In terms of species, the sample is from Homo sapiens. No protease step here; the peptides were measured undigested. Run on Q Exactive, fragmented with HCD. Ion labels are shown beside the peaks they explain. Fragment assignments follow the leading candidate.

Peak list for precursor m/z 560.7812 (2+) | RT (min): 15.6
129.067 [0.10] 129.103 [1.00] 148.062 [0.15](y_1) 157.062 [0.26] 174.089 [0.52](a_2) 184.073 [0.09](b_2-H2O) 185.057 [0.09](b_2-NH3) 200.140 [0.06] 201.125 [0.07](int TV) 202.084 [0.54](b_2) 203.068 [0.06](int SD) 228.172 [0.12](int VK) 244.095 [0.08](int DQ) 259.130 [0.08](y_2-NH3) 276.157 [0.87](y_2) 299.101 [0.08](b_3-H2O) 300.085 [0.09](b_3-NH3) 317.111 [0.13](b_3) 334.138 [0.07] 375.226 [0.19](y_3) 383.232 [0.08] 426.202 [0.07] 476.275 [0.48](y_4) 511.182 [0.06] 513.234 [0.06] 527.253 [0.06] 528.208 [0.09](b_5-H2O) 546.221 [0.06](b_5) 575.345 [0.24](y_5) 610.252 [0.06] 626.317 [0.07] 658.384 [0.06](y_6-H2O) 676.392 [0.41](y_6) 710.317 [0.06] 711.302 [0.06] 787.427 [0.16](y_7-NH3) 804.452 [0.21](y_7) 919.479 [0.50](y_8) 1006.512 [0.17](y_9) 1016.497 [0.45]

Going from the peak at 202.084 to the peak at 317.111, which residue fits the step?
For a gap of 115.027, the match is aspartate (D), with residue mass 115.027.

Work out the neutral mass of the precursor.
1119.548 Da, the result of (m/z minus 1.00728) times 2.

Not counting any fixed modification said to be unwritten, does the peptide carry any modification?
None.

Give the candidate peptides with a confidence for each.
1. NSDQTVTVKE (firm, 99%)

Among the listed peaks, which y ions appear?
y1, y2, y3, y4, y5, y6, y7, y8 and y9.